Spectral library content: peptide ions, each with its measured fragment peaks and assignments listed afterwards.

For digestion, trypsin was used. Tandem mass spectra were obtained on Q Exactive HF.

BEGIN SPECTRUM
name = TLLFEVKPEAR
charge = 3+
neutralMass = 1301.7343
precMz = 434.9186
| m/z (Th) | abundance | Annotation |
| :--- | :--- | :--- |
| 98.9848 | 30 |  |
| 101.0713 | 94 |  |
| 104.0533 | 26 |  |
| 120.0810 | 199 | Imm-F |
| 129.1022 | 240 |  |
| 136.0757 | 433 |  |
| 136.0873 | 24 |  |
| 142.1225 | 30 |  |
| 143.1181 | 41 |  |
| 147.0447 | 20 |  |
| 148.0755 | 20 |  |
| 157.1332 | 72 |  |
| 159.0772 | 34 |  |
| 169.1338 | 23 |  |
| 175.1190 | 146 | y1 |
| 187.1440 | 999 | a2 |
| 193.0977 | 46 |  |
| 199.1809 | 52 |  |
| 200.1399 | 26 |  |
| 201.1233 | 24 |  |
| 210.9500 | 22 |  |
| 215.1388 | 248 | b2 |
| 221.0923 | 71 |  |
| 228.1697 | 62 | int(VK) |
| 233.1647 | 250 | int(LF-CO) |
| 236.6283 | 20 | y4²⁺ |
| 244.0922 | 35 |  |
| 246.1560 | 208 | y2 |
| 249.1232 | 67 | int(FE-CO) |
| 261.1595 | 190 | int(LF) |
| 277.1173 | 129 | int(FE) |
| 285.1589 | 27 |  |
| 300.6769 | 32 | y5²⁺ |
| 307.6674 | 23 |  |
| 322.1872 | 85 |  |
| 335.1339 | 75 |  |
| 339.2065 | 21 |  |
| 350.2101 | 60 | y6²⁺ |
| 376.1866 | 27 | int(FEV) |
| 390.2020 | 144 | int(LFE) |
| 405.7266 | 170 | y7-H2O²⁺ |
| 414.7340 | 63 | y7²⁺ |
| 421.2552 | 137 |  |
| 432.2566 | 39 |  |
| 455.2241 | 21 | y4-NH3 |
| 472.2511 | 516 | y4 |
| 488.2661 | 324 | y8²⁺ |
| 499.2992 | 32 |  |
| 502.2693 | 27 |  |
| 534.3410 | 91 |  |
| 544.8077 | 267 | y9²⁺ |
| 559.7845 | 34 |  |
| 569.3172 | 56 |  |
| 600.3463 | 240 | y5 |
| 611.3295 | 28 |  |
| 648.3834 | 162 |  |
| 681.3209 | 25 |  |
| 688.3747 | 90 |  |
| 699.4130 | 246 | y6 |
| 705.4055 | 275 |  |
| 716.3753 | 21 |  |
| 810.4479 | 27 | y7-H2O |
| 828.4568 | 270 | y7 |
| 975.5271 | 63 | y8 |
END SPECTRUM
Estimated probability: 0.99

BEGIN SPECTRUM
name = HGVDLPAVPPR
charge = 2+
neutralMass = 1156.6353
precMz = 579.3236
| m/z (Th) | abundance | Annotation |
| :--- | :--- | :--- |
| 84.0450 | 105 |  |
| 84.0814 | 201 |  |
| 86.0970 | 566 | Imm-L/I |
| 101.0714 | 121 |  |
| 104.0531 | 205 |  |
| 110.0716 | 999 | Imm-H |
| 120.0811 | 97 |  |
| 129.1023 | 696 |  |
| 130.0864 | 75 |  |
| 136.0759 | 278 |  |
| 147.1130 | 109 |  |
| 155.0810 | 72 |  |
| 157.1344 | 122 |  |
| 173.0925 | 165 |  |
| 173.1284 | 528 |  |
| 175.0905 | 164 |  |
| 175.1187 | 332 | y1 |
| 185.1294 | 119 |  |
| 187.1440 | 430 |  |
| 195.0879 | 476 | b2 |
| 199.1811 | 86 |  |
| 200.1391 | 300 |  |
| 201.0869 | 194 |  |
| 201.1230 | 157 |  |
| 203.0843 | 133 |  |
| 207.1121 | 159 |  |
| 215.1390 | 94 |  |
| 256.1670 | 74 |  |
| 276.1449 | 174 | b3-H2O |
| 286.1223 | 111 |  |
| 294.1557 | 175 | b3 |
| 299.2101 | 74 |  |
| 304.1333 | 116 |  |
| 305.1813 | 160 |  |
| 352.1974 | 122 | y3-NH3 |
| 369.2251 | 363 | y3 |
| 409.1831 | 282 | b4 |
| 491.2495 | 80 |  |
| 494.2746 | 120 | a5 |
| 514.3018 | 101 |  |
| 522.2673 | 342 | b5 |
| 542.2634 | 121 |  |
| 561.3043 | 88 |  |
| 570.3227 | 153 | parent-H2O²⁺ |
| 618.3397 | 79 |  |
| 626.4349 | 108 |  |
| 636.3825 | 730 | y6 |
| 649.3354 | 77 |  |
| 710.3845 | 182 |  |
| 741.3425 | 367 |  |
| 749.4677 | 475 | y7 |
| 762.8871 | 128 |  |
| 767.4008 | 79 |  |
| 773.4166 | 206 |  |
| 789.4268 | 119 | b8 |
| 854.4252 | 122 |  |
| 857.4700 | 202 |  |
| 864.4949 | 298 | y8 |
| 875.4290 | 85 |  |
| 955.4772 | 116 |  |
| 956.5259 | 119 |  |
| 957.5401 | 135 |  |
| 963.5675 | 191 | y9 |
| 1020.5841 | 369 | y10 |
END SPECTRUM
Estimated probability: 0.99

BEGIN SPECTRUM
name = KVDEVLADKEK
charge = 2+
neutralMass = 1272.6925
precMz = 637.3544
| m/z (Th) | abundance | Annotation |
| :--- | :--- | :--- |
| 114.9181 | 94 |  |
| 128.7099 | 96 |  |
| 129.1026 | 999 | y1-H2O |
| 147.1125 | 188 | y1 |
| 204.9925 | 93 |  |
| 210.1153 | 96 |  |
| 252.4479 | 99 |  |
| 258.1437 | 98 | y2-H2O |
| 343.1978 | 137 | b3 |
| 369.0561 | 96 |  |
| 404.2481 | 182 | y3 |
| 420.2207 | 96 |  |
| 455.2101 | 104 | b4-NH3 |
| 460.4220 | 89 |  |
| 571.3059 | 96 | b5 |
| 573.3101 | 156 | y10²⁺ |
| 574.3015 | 209 |  |
| 620.3254 | 104 |  |
| 628.3439 | 275 | parent-H2O²⁺ |
| 629.3316 | 128 |  |
| 684.3880 | 163 | b6 |
| 703.3970 | 275 | y6 |
| 870.4565 | 129 | b8 |
| 1046.5261 | 478 | y9 |
| 1145.6040 | 205 | y10 |
| 1268.4878 | 96 |  |
END SPECTRUM
Estimated probability: 0.99

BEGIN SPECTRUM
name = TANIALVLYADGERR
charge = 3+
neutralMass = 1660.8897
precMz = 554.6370
| m/z (Th) | abundance | Annotation |
| :--- | :--- | :--- |
| 120.0808 | 143 |  |
| 129.1021 | 58 |  |
| 136.0753 | 54 | Imm-Y |
| 145.0970 | 665 | a2 |
| 157.1332 | 63 | int(IA-CO) |
| 173.0919 | 326 | b2 |
| 175.1187 | 221 | y1 |
| 183.1121 | 46 |  |
| 185.1280 | 123 | int(IA) |
| 185.1648 | 127 | int(LV-CO) |
| 186.0873 | 40 | int(AN) |
| 191.1175 | 33 |  |
| 200.1389 | 246 | int(NI-CO) |
| 204.1330 | 42 |  |
| 213.1591 | 87 | int(LV) |
| 228.1345 | 129 | int(NI) |
| 234.1242 | 89 |  |
| 259.1454 | 148 | y4²⁺ |
| 262.1188 | 50 |  |
| 284.1957 | 121 | int(ALV) |
| 287.1348 | 224 | b3 |
| 299.1713 | 153 | int(ANI) |
| 313.2089 | 37 | y2-H2O |
| 331.2200 | 138 | y2 |
| 355.1964 | 44 |  |
| 361.1818 | 35 |  |
| 372.2231 | 48 | a4 |
| 397.2800 | 61 | int(IALV) |
| 400.2176 | 33 | b4 |
| 412.2552 | 85 | int(NIAL) |
| 426.2316 | 40 |  |
| 433.7076 | 47 | y7²⁺ |
| 470.2680 | 35 |  |
| 490.2506 | 125 | y8²⁺ |
| 500.2576 | 47 | y4-NH3 |
| 511.3238 | 56 |  |
| 517.2841 | 349 | y4 |
| 539.7855 | 235 | y9²⁺ |
| 581.3292 | 34 |  |
| 581.8336 | 38 |  |
| 596.3267 | 393 | y10²⁺ |
| 615.2865 | 36 | y5-NH3 |
| 631.8452 | 999 | y11²⁺ |
| 638.3273 | 42 |  |
| 686.3187 | 85 | y6-NH3 |
| 688.3893 | 285 | y12²⁺ |
| 693.3895 | 90 |  |
| 703.3539 | 34 | y6 |
| 736.8943 | 111 | y13-NH3²⁺ |
| 745.4098 | 825 | y13²⁺ |
| 751.3915 | 45 |  |
| 772.4088 | 64 | y14-NH3²⁺ |
| 780.9241 | 133 | y14²⁺ |
| 786.4160 | 85 |  |
| 806.3798 | 36 |  |
| 831.4178 | 32 |  |
| 848.4208 | 86 |  |
| 849.3859 | 140 | y7-NH3 |
| 866.4091 | 44 | y7 |
| 961.4788 | 60 | y8-H2O |
| 962.4639 | 116 | y8-NH3 |
| 979.5001 | 55 | y8 |
| 1061.5394 | 62 | y9-NH3 |
| 1161.6531 | 32 |  |
END SPECTRUM
Estimated probability: 0.99